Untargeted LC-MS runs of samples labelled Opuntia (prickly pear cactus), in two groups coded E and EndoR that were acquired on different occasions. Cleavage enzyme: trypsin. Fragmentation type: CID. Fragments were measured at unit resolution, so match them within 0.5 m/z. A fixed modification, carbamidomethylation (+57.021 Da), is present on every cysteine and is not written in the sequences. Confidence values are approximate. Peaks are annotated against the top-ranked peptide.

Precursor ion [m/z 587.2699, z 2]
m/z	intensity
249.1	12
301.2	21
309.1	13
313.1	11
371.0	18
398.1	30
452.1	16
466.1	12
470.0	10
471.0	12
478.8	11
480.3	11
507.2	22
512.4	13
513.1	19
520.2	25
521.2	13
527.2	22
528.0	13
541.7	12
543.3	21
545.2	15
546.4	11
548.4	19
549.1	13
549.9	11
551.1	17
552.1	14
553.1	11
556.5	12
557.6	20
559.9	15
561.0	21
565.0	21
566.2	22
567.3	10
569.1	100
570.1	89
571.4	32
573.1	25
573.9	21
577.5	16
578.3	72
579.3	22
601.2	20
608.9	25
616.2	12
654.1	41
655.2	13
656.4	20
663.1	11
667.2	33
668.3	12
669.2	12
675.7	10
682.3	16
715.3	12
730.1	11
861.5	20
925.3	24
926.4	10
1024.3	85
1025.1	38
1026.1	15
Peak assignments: 249.1 y2 +VM | 520.2 y5 +GDV | 667.2 y6 +F | 507.2 b4 | 654.1 b5 +F | 925.3 b8 +GDV | 1024.3 b9 +V | 578.3 precursor-H2O++ | 655.2 b5 M+1 | 668.3 y6 M+1 | 926.4 b8 M+1 | 1025.1 b9 M+1
Interpretation: FLDMFGDVVM
ID confidence: 0.95
Formula: C54H80N10O15S2
Intensity explained: 28%
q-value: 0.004
Termini: one end was not made by the enzyme
Order not fixed by the main ion series: F1-M4, G6-V8